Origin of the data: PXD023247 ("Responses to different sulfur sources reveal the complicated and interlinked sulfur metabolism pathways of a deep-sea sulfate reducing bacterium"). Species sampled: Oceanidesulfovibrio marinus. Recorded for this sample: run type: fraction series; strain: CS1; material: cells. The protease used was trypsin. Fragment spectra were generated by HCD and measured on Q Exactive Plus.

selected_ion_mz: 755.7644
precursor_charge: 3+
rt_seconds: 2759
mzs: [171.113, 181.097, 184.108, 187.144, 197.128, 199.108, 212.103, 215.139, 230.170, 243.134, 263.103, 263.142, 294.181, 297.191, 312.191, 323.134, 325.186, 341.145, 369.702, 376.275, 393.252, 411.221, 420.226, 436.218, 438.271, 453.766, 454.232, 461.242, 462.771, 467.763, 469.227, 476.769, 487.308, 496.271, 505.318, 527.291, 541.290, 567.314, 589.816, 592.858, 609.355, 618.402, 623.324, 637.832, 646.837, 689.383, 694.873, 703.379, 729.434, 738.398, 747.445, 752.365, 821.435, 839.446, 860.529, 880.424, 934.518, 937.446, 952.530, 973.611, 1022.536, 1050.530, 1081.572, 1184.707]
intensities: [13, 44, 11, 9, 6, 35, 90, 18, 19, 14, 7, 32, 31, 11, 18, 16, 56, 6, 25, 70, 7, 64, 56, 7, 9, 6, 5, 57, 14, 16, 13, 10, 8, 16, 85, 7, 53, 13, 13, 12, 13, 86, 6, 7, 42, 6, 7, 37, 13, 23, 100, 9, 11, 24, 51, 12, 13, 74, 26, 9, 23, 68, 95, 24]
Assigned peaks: y1+ +K[+229.1629] = 376.275; y2+ +E = 505.318; y3+ +L = 618.402; y4+ +E = 747.445; y5+ +L = 860.529; y6+ +L = 973.611; y6++ = 487.308; y8+ +PN = 1184.707; y8++ = 592.858; b2+ +[+229.1629]-EH = 496.271; b3+ +L = 609.355; b4+ +E = 738.398; b4++ = 369.702; b5+ +T = 839.446; b5++ = 420.226; b6+ +I = 952.530; b6++ = 476.769; b7+ +E = 1081.572; b7++ = 541.290; b8++ +P = 589.816; b9++ +N = 646.837; b10++ +L = 703.379; y4-H2O+ = 729.434; b5-H2O+ = 821.435; b5-H2O++ = 411.221; b6-H2O+ = 934.518; b6-H2O++ = 467.763; b9-H2O++ = 637.832; PN-CO internal = 184.108; TI-CO internal = 187.144; TI-H2O internal = 197.128; PN internal = 212.103; TI internal = 215.139; LE internal = 243.134; EPN-H2O internal = 323.134; PNL internal = 325.186; EPN internal = 341.145; PNLL internal = 438.271; IEPN internal = 454.232; PNLLE internal = 567.314; whole tag = 230.170
Interpretation: [+229.1629]-EHLETIEPNLLELEK[+229.1629] [near certain]
Theoretical neutral mass: 2264.2670 Da
Mass error: +1.9 ppm
Protein: Chemotaxis protein CheA (E8L03_05850, A0ABX6ND03)
Location: 20-34
Measured neutral mass: 2264.271 Da